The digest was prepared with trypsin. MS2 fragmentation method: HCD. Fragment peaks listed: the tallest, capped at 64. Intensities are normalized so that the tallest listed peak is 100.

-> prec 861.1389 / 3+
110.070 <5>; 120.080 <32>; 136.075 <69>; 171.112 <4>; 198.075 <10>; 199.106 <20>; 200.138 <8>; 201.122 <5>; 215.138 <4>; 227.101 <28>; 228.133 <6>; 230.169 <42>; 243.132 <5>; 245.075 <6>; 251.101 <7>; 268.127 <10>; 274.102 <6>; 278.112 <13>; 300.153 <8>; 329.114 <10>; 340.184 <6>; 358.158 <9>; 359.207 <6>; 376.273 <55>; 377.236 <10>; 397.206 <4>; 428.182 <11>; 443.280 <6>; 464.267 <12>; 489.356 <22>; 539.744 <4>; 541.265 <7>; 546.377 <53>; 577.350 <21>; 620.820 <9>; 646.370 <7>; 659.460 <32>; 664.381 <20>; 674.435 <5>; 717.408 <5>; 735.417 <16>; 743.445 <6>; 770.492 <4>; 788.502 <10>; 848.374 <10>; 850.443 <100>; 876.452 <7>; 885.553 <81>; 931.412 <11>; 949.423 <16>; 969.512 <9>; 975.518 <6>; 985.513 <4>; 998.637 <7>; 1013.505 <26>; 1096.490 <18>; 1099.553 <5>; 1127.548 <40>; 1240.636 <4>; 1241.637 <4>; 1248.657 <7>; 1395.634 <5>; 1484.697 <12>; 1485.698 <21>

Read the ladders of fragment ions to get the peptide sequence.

Precursor m/z = 861.1389, charge = 3+, neutral mass = 2580.395 Da.

y ions read from the C-terminal end; the starting point is water plus a proton (19.018):
y1 376.273: +357.255 = K(+229.16)
y2 489.356: +113.083 = L/I
y3 546.377: +57.021 = G
y4 659.460: +113.083 = L/I
y5 788.502: +129.042 = E
y6 885.553: +97.051 = P
y7 998.637: +113.084 = L/I
Gap between the last y ion and the whole peptide (MH+): 1582.77 = a stretch of undetermined residues

b series, N-terminal residue first, counted from a proton (1.007):
b1 377.236: +376.229 = F with the terminal +229.16
b2 464.267: +87.031 = S
b3 577.350: +113.083 = L/I
b4 664.381: +87.031 = S
b5 735.417: +71.036 = A
b6 850.443: +115.026 = D
b7 1013.505: +163.062 = Y
b8 1127.548: +114.043 = N
b9 1240.636: +113.088 = L/I
b11 1484.697: +244.061 = a mass that would fit D + E

From b 1484.697, y 998.637 and the neutral mass: 99.08 = V

Together the steps give [TMT6plex]-FSLSADYNL<gap 244.061>VLPELGLK[TMT6plex], with each open stretch written as its mass. L stands for leucine or isoleucine, which have the same mass.

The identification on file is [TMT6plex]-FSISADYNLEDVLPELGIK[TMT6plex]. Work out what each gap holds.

The gap of 244.061 is ED, calculated 244.070.
Its calculated mass is 2580.409 Da, and the precursor gives 2580.395.

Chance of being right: 99%
Matched peaks: y1 = 376.273, y2 = 489.356, y3 = 546.377, y4 = 659.460, y5 = 788.502, y6 = 885.553, y6^2+ = 443.280, y7 = 998.637, b1 = 377.236, b2 = 464.267, b3 = 577.350, b4 = 664.381, b5 = 735.417, b6 = 850.443, b7 = 1013.505, b8 = 1127.548, b9 = 1240.636, b11 = 1484.697, y5-H2O = 770.492, b4-H2O = 646.370, b5-H2O = 717.408, a7 = 985.513, a8 = 1099.553, internal LG = 171.112, internal PE-CO = 199.106, internal NL-CO = 200.138, internal SI = 201.122, internal LE-CO = 215.138, internal PE = 227.101, internal NL = 228.133, internal LE = 243.132, internal ED = 245.075, internal SAD = 274.102, internal YN = 278.112, internal ELG = 300.153, internal LPE = 340.184, internal LED = 358.158, internal PELG = 397.206, Imm-F = 120.080, Imm-Y = 136.075, whole tag = 230.169, b9 isotope = 1241.637